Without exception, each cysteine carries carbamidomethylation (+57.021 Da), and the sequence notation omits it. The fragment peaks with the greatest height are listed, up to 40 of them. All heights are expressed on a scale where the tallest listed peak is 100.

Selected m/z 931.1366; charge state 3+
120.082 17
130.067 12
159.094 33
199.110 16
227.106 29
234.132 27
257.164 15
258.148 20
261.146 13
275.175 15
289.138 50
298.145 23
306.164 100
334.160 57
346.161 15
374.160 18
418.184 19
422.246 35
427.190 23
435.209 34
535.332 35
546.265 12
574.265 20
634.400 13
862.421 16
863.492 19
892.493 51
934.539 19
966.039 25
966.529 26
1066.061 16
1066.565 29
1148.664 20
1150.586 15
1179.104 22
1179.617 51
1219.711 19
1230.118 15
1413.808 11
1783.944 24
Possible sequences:
- WFTPEAEFPLCGHATLASAAVLFQK (prob. 99%)
Molecular formula: C131H191N31O35S
Theoretical neutral mass: 2790.3840 Da
Cleavages seen: 14 of 24
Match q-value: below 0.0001
Source protein: Phenazine biosynthesis-like domain-containing protein 2 (Pbld2, Q9CXN7)
Location: 69-93
Taxon: Mus musculus
Order taken from the database: W1-F2, P4-E5, A6-E7, P9-C11, G12-H13, T15-L16, S18-A20, Q24-K25
Matched peaks: y2 275.175 | y3 422.246 | y4 535.332 | y5 634.400 | y8 863.492 | y9 934.539 | y11 1148.664 | y12 1219.711 | y14 1413.808 | y17 1783.944 | y17++ 892.493 | y18++ 966.039 | y20++ 1066.061 | y22++ 1179.104 | b2 334.160 | b3 435.209 | y2-H2O 257.164 | y2-NH3 258.148 | a2 306.164 | int TP 199.110 | int PE 227.106 | int PEA 298.145 | int PEAE 427.190 | F immonium 120.082 | W immonium 159.094 | y20++ 13C 1066.565

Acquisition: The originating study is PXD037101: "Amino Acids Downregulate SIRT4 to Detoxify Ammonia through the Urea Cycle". Sample source (organism): Mus musculus. The sample: material: liver; extract: carbamyl-lysine peptide immunoenrichment. Cleavage enzyme: trypsin. Which instrument and fragmentation? Orbitrap Fusion Lumos and HCD.